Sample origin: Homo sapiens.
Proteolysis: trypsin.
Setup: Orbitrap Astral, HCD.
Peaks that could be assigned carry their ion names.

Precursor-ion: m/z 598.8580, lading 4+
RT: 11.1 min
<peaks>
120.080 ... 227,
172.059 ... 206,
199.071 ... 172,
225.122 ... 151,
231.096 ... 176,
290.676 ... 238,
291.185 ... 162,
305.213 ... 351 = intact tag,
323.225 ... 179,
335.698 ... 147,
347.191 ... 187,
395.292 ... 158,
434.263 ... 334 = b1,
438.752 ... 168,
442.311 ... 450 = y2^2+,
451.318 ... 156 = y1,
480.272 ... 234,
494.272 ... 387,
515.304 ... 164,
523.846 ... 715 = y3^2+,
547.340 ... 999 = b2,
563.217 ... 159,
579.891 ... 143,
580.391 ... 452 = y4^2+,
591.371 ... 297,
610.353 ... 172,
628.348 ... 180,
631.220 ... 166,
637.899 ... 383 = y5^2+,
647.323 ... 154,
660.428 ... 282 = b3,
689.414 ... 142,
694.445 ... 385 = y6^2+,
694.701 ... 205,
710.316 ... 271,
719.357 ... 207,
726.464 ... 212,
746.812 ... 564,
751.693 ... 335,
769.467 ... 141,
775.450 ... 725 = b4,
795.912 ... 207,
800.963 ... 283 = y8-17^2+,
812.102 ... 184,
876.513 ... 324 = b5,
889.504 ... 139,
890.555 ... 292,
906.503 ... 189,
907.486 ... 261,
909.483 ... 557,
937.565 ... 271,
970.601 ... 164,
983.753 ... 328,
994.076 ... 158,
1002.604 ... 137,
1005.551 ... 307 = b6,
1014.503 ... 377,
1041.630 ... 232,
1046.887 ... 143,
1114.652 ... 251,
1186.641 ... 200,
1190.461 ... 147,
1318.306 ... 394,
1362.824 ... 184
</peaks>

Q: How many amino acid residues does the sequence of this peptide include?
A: 12 residues in total.

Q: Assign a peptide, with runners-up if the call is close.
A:
1) [TMTpro]-ELLDTELDLYK[TMTpro]K[TMTpro] (0.99)